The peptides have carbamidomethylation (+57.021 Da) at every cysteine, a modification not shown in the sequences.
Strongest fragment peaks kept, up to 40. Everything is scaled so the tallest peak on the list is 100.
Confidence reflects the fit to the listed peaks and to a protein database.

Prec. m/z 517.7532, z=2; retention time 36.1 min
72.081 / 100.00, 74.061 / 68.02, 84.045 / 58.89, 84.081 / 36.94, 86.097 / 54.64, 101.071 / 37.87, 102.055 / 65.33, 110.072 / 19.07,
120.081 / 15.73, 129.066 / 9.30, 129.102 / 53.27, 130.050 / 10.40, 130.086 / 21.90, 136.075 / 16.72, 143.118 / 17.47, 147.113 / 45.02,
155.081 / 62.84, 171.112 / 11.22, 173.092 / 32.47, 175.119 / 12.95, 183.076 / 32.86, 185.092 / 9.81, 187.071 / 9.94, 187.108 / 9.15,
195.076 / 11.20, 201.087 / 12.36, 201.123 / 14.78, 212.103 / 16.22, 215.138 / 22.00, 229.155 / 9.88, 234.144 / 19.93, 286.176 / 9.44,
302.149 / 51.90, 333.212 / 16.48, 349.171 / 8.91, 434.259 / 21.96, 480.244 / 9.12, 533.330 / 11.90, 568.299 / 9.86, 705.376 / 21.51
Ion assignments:
immonium V: 72.081
immonium T: 74.061
immonium E-H2O: 84.045
immonium K-NH3: 84.081
a1: 102.055
y1-H2O: 129.102
y1-NH3: 130.086
y1: 147.113
a2: 173.092
b2-H2O: 183.076
b2: 201.087
y2-NH3: 229.155
y3: 333.212
y4: 434.259
y5: 533.330
y7: 705.376
Top hit: EAEGDVTSVK (99%)
PTMs: none
Chemical formula: C42H71N11O19
Calculated mass: 1033.4928 Da
Precursor mass error: -0.9 ppm
Intensity explained: 56%
Protein match: T-complex protein 1 subunit theta isoform X1 (cct8, A0ACD6B7F7)
Species: Danio rerio
Precursor neutral mass: 1033.492 Da
Stretches of unproven order: E1-A2, G4-D5, S8-V9

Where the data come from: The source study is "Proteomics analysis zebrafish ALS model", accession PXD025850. Origin (species): Danio rerio. Peptides were produced with trypsin as the protease. Acquired on Q Exactive.